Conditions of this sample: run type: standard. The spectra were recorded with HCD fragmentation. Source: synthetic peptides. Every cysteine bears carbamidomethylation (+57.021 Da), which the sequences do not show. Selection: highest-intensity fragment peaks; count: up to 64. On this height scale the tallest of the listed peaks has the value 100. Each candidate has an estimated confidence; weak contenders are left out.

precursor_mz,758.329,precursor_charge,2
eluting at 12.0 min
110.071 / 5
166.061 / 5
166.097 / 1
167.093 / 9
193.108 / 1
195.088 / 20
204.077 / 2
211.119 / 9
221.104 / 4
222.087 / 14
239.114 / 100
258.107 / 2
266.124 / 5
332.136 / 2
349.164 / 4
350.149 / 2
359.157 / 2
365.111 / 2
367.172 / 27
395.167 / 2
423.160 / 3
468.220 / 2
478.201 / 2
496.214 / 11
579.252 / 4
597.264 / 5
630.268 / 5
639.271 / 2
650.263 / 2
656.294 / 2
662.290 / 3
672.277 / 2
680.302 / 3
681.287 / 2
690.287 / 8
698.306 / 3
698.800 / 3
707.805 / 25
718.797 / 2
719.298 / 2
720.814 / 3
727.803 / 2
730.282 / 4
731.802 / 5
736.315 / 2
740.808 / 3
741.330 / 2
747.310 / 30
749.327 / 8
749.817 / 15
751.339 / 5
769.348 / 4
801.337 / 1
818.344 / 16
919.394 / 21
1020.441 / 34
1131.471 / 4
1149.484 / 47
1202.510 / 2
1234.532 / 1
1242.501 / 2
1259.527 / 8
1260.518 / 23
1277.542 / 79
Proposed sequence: THQETTAPRECEG [very high, 99%]
Mods: only the fixed ones | Elemental formula: C59H94N20O25S | Share of listed intensity explained: 85% | Stretches of unproven order: R9-E10
Peak annotations:
y3: 365.111
y5: 650.263
y6: 747.310
y7: 818.344
y8: 919.394
y9: 1020.441
y10: 1149.484
y11: 1277.542
y11²⁺: 639.271
y12²⁺: 707.805
b2: 239.114
b3: 367.172
b4: 496.214
b5: 597.264
b6: 698.306
b7: 769.348
b11²⁺: 656.294
b12²⁺: 720.814
y6-NH3: 730.282
y10-H2O: 1131.471
y11-H2O: 1259.527
y11-NH3: 1260.518
y11-H2O²⁺: 630.268
y12-H2O²⁺: 698.800
b2-H2O: 221.104
b3-H2O: 349.164
b3-NH3: 350.149
b4-H2O: 478.201
b5-H2O: 579.252
b6-H2O: 680.302
b6-NH3: 681.287
b7-H2O: 751.339
a2: 211.119
a4: 468.220
precursor-H2O²⁺: 749.327
precursor-NH3²⁺: 749.817
int QE: 258.107
int HQ: 266.124
int QET: 359.157
int HQE: 395.167
int PRECE: 672.277
immonium H: 110.071